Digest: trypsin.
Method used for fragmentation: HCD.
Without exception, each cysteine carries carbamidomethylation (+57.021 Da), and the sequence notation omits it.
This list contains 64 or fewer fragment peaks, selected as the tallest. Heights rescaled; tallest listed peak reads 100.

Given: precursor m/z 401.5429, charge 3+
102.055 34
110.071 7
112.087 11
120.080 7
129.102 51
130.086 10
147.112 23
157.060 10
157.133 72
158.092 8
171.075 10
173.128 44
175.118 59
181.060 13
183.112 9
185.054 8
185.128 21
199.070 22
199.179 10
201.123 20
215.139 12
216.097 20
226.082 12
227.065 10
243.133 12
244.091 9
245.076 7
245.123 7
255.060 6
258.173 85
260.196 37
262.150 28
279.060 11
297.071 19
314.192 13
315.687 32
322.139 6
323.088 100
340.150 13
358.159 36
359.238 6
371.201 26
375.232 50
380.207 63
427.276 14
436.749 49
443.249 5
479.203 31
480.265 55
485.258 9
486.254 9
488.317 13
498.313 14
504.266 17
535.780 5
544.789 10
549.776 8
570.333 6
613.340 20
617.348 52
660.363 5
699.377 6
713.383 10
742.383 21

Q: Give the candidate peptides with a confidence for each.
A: {"NESLEDALRR": "confident, 99%"}

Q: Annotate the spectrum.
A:
- immonium E, 102.055
- immonium R-NH3, 112.087
- y1-NH3+, 158.092
- y1+, 175.118
- a2+, 216.097
- b2-H2O+, 226.082
- b2-NH3+, 227.065
- b2+, 244.091
- y4++, 258.173
- y2-NH3+, 314.192
- y5++, 315.687
- int(LED-H2O), 340.150
- int(LED), 358.159
- y6-H2O++, 371.201
- y6++, 380.207
- y3-NH3+, 427.276
- y7++, 436.749
- y8++, 480.265
- y4-NH3+, 498.313
- y9-H2O++, 535.780
- y9++, 544.789
- y5-NH3+, 613.340
- y6-NH3+, 742.383

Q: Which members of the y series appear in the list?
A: y1, y4, y5, y6, y7, y8 and y9.

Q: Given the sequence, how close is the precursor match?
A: We calculate m/z 401.5423, so the error is +1.5 ppm.

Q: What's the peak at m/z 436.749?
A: The peak at m/z 436.749 belongs to y7++, i.e. the last 7 residues (LEDALRR), charge 2+.

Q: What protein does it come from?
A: Small ribosomal subunit protein bS21 (rpsU, P21478), residues 9 to 18.